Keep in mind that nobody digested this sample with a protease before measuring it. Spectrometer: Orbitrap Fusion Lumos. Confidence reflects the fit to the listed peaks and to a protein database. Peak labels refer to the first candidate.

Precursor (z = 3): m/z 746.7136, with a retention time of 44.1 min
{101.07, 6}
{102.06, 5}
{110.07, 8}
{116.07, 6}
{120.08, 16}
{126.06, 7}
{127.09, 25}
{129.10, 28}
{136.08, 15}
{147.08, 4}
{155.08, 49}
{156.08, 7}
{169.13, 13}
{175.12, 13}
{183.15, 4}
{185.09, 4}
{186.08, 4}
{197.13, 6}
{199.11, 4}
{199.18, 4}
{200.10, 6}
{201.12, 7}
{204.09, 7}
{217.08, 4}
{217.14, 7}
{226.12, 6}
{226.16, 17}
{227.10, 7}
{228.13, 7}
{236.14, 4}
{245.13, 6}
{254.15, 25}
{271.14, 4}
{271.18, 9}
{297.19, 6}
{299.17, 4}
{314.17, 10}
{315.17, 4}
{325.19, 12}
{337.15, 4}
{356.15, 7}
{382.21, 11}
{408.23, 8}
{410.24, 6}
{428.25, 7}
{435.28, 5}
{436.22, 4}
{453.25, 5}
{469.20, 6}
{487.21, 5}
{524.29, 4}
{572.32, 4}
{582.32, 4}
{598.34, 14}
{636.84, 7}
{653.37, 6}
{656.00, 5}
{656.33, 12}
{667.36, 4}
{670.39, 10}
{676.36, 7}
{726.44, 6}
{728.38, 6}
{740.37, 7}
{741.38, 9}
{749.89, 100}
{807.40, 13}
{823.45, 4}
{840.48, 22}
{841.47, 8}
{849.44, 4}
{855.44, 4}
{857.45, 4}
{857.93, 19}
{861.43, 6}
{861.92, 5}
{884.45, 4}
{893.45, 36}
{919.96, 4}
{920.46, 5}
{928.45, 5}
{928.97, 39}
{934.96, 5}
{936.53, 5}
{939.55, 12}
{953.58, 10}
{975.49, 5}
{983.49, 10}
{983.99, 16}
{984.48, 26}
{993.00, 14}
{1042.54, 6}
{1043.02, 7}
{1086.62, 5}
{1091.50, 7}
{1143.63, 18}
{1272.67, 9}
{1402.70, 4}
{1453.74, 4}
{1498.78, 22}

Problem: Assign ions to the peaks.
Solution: 598.34 -> y4, 726.44 -> y5, 840.48 -> y6, 939.55 -> y7, 1086.62 -> y8, 1143.63 -> y9, 572.32 -> y9 2+, 1272.67 -> y10, 636.84 -> y10 2+, 1498.78 -> y12, 749.89 -> y12 2+, 807.40 -> y13 2+, 857.93 -> y14 2+, 893.45 -> y15 2+, 928.97 -> y16 2+, 993.00 -> y17 2+, 1042.54 -> y18 2+, 155.08 -> b2, 254.15 -> b3, 382.21 -> b4, 453.25 -> b5, 524.29 -> b6, 823.45 -> y6-NH3, 741.38 -> y12-NH3 2+, 884.45 -> y15-H2O 2+, 919.96 -> y16-H2O 2+, 920.46 -> y16-NH3 2+, 983.99 -> y17-H2O 2+, 984.48 -> y17-NH3 2+, 236.14 -> b3-H2O, 436.22 -> b5-NH3, 127.09 -> a2, 226.16 -> a3, 169.13 -> internal-PV-CO, 197.13 -> internal-PV, 199.11 -> internal-PE-CO, 200.10 -> internal-QA, 217.08 -> internal-TD, 227.10 -> internal-PE, 228.13 -> internal-VQ, 271.14 -> internal-QAA, 299.17 -> internal-VQA, 325.19 -> internal-PVQ, 356.15 -> internal-PEE, 101.07 -> imm(Q), 102.06 -> imm(E), 120.08 -> imm(F), 136.08 -> imm(Y)

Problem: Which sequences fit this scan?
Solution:
1. GPVQAATDPEEGFVNKYLRF | 0.99

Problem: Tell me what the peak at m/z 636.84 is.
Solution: The peak at m/z 636.84 is the ion y10 2+, which here means the last 10 residues (EGFVNKYLRF), charge 2+.

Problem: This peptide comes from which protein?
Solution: Uncharacterized protein LOC103515340 isoform X1 (LOC103515340, A0A1S4EIY3), residues 197 to 216.